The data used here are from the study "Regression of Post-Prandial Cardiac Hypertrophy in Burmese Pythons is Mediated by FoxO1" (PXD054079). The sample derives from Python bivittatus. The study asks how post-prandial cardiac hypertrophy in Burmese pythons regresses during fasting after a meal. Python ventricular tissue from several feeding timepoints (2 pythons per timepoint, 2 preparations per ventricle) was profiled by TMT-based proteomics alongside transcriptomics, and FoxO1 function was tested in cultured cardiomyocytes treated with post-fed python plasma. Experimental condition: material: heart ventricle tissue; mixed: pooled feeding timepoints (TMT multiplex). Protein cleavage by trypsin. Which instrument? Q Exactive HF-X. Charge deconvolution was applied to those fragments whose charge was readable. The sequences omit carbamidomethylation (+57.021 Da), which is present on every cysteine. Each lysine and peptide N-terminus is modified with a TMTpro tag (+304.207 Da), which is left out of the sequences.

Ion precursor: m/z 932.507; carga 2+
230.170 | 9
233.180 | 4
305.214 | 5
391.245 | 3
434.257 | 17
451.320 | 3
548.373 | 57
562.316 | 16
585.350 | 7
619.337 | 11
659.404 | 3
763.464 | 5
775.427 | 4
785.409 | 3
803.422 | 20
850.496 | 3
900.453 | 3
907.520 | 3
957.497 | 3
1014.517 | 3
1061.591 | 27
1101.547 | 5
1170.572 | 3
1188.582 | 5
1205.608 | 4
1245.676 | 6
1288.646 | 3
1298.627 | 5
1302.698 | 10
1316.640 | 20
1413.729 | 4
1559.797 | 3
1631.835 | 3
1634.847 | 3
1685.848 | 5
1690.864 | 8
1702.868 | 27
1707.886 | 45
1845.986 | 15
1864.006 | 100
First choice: EQGPSPGGSSQPK - high
Modified residues: only the fixed ones | Calculated monoisotopic mass: 1862.9983 Da | Organism: Python bivittatus | Precursor neutral mass: 1862.999 Da | Order not fixed by the main ion series: P4-S5, P6-G7
Labelled peaks: {"305.214": "whole tag", "434.257": "b1", "451.320": "y1", "548.373": "y2", "562.316": "b2", "619.337": "b3", "659.404": "y3-NH3", "763.464": "y4", "775.427": "a5", "785.409": "b5-H2O", "803.422": "b5", "850.496": "y5", "907.520": "y6", "957.497": "b7", "1014.517": "b8", "1061.591": "y8", "1101.547": "b9", "1170.572": "b10-H2O", "1188.582": "b10", "1245.676": "y10", "1288.646": "a11", "1298.627": "b11-H2O", "1302.698": "y11", "1316.640": "b11", "1413.729": "y12-NH3", "1864.006": "parent"}